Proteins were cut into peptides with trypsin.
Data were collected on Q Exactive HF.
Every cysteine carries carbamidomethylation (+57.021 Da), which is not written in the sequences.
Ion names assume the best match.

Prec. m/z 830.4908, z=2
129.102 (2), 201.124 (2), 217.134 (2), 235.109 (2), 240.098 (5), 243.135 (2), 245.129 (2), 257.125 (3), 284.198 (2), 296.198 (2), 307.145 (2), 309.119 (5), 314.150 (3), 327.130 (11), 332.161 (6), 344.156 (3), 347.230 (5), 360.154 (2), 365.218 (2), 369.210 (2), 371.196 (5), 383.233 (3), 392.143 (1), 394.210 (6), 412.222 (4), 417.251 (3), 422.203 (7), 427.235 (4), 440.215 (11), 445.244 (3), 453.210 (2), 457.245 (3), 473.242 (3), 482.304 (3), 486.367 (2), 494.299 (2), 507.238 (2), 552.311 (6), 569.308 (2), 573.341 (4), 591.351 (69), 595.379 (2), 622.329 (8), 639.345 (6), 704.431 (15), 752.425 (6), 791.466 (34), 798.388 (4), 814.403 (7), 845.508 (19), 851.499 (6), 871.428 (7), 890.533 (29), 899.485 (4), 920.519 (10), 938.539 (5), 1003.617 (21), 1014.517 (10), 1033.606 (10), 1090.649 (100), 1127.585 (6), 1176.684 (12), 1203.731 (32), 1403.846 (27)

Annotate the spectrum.
347.23 y3 +SLK
494.30 y4 +F
591.35 y5 +P
704.43 y6 +L
791.47 y7 +S
890.53 y8 +V
1003.62 y9 +L
1090.65 y10 +S
1203.73 y11 +L
1403.85 y13 +SL
257.13 b2 +QQ
344.16 b3 +S
457.25 b4 +L
129.10 y1-18
573.34 y5-18
240.10 b2-17
327.13 b3-17
440.22 b4-17
552.31 b5-18
639.35 b6-18
752.43 b7-18
851.50 b8-18
938.54 b9-18
201.12 int. SL
217.13 int. PF-28
235.11 int. FS
245.13 int. PF
314.15 int. PFS-18
332.16 int. PFS
445.24 int. SLPF

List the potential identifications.
1. QQSLLSLVSLPFSLK (confidence 99%)

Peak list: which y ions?
y3, y4, y5, y6, y7, y8, y9, y10, y11 and y13.

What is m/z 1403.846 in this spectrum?
The ion y13 gives the peak at m/z 1403.846; it corresponds to the last 13 residues (SLLSLVSLPFSLK), charge 1+.

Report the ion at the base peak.
m/z 1090.649: y10, the last 10 residues (SLVSLPFSLK), charge 1+.

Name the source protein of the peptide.
Acetyl-CoA transporter, putative (BN1205_038360, B9Q0M0, Toxoplasma gondii), residues 49 to 63.